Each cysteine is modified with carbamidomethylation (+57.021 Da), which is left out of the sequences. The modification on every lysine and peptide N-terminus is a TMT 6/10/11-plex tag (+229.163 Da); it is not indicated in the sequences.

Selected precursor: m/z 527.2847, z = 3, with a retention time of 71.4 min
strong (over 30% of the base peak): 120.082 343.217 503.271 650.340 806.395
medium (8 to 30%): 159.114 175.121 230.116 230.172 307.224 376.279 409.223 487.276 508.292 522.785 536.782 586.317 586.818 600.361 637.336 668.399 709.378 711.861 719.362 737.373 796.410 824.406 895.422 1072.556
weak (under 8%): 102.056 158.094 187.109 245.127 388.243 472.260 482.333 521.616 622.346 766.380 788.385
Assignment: IRADEEEVFSR - very strong, 99%
Mods: only the fixed ones | Elemental formula: C65[13C]4H111N18[15N]O23 | Explained intensity: 37% | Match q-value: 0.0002 | Taxon: Desulfitobacterium hafniense | Measured neutral mass: 1578.832 Da | Order not shown by the fragments: I1-D4, F9-S10
What each peak is: immonium E (102.056); immonium F (120.082); y1-NH3 (158.094); y1 (175.121); cleaved tag (230.172); y2-NH3 (245.127); b4++ (343.217); y3 (409.223); b6++ (472.260); b2-NH3 (482.333); y4 (508.292); b7++ (536.782); b8++ (586.317); b8++ 13C (586.818); y5 (637.336); b4-NH3 (668.399); y6 (766.380); y7 (895.422); b7 (1072.556)

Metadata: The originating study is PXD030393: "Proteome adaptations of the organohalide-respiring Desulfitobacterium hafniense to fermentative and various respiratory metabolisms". Organism(s): Desulfitobacterium hafniense DCB-2. The protein sample was treated with trypsin for digestion. Acquired on Orbitrap Fusion Lumos with HCD.